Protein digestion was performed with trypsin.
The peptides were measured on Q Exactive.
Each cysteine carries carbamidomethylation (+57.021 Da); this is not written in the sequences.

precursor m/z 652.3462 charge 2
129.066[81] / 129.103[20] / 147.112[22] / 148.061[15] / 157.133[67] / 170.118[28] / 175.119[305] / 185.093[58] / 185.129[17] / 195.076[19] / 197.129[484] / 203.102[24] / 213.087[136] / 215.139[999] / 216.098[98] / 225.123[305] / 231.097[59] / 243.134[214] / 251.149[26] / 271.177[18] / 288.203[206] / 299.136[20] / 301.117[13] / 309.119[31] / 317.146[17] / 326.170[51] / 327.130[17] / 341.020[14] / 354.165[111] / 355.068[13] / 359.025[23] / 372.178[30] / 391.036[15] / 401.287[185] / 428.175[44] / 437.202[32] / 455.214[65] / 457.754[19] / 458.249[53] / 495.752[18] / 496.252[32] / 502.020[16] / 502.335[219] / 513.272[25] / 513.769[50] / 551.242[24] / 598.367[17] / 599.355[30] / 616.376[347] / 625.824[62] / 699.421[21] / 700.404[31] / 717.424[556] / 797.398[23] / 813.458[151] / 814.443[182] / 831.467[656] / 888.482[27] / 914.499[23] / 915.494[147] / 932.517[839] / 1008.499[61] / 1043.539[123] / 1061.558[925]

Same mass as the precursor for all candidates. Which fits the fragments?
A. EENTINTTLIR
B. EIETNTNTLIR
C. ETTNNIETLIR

Candidate B, EIETNTNTLIR. Totals of matched b and y ions: 5 for A, 11 for B and 5 for C.

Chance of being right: 99%
Identified fragments: 175.119 = y1+, 203.102 = ET-CO internal, 213.087 = ET-H2O internal, 215.139 = a2+, 216.098 = TN internal, 225.123 = b2-H2O+, 231.097 = ET internal, 243.134 = b2+, 271.177 = y2-NH3+, 288.203 = y2+, 299.136 = TNT-H2O internal, 317.146 = TNT internal, 354.165 = b3-H2O+, 372.178 = b3+, 401.287 = y3+, 455.214 = b4-H2O+, 457.754 = y8-H2O++, 458.249 = y8-NH3++, 502.335 = y4+, 598.367 = y5-H2O+, 599.355 = y5-NH3+, 616.376 = y5+, 699.421 = y6-H2O+, 700.404 = y6-NH3+, 717.424 = y6+, 813.458 = y7-H2O+, 814.443 = y7-NH3+, 831.467 = y7+, 914.499 = y8-H2O+, 915.494 = y8-NH3+, 932.517 = y8+, 1043.539 = y9-H2O+, 1061.558 = y9+